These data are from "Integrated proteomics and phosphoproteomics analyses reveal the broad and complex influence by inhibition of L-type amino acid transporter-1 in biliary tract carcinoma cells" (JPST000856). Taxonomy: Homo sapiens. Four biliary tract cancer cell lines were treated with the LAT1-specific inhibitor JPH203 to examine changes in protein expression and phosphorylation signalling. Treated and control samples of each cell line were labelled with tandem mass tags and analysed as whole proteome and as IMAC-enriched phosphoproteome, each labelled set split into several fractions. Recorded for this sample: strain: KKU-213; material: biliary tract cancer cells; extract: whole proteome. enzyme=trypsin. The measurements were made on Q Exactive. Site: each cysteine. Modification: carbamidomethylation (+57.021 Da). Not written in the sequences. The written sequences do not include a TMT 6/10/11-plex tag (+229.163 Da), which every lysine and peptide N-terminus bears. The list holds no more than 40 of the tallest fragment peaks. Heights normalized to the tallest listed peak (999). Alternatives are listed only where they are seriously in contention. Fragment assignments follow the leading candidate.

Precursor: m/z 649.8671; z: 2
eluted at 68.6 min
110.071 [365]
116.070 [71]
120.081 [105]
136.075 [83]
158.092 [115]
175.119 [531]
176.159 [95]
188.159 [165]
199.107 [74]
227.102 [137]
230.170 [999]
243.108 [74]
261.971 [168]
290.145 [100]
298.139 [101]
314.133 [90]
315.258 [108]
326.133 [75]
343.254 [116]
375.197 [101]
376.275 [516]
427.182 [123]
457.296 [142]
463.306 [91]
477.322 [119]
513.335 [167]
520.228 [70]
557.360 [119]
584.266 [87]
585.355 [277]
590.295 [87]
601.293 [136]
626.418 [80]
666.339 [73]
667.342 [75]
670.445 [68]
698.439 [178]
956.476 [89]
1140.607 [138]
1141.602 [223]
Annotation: y1 at 175.119 | y3 at 375.197 | y5 at 601.293 | y8 at 956.476 | b1 at 343.254 | b2 at 457.296 | b3 at 585.355 | b4 at 698.439 | y1-NH3 at 158.092 | y5-NH3 at 584.266 | a1 at 315.258 | a3 at 557.360 | a4 at 670.445 | int. PEA at 298.139 | int. PEAE at 427.182 | cleaved tag at 230.170
Assignment: INQLPEAER (confidence 0.99)
Modified residues: only the fixed ones
Chemical formula: C53[13C]4H96N15[15N]O18
Explained intensity: 50%
Cleavages seen: 6 of 8
Protein match: Transmembrane protein 126A (TMEM126A, Q9H061)
Residues: 21-29
Taxon: Homo sapiens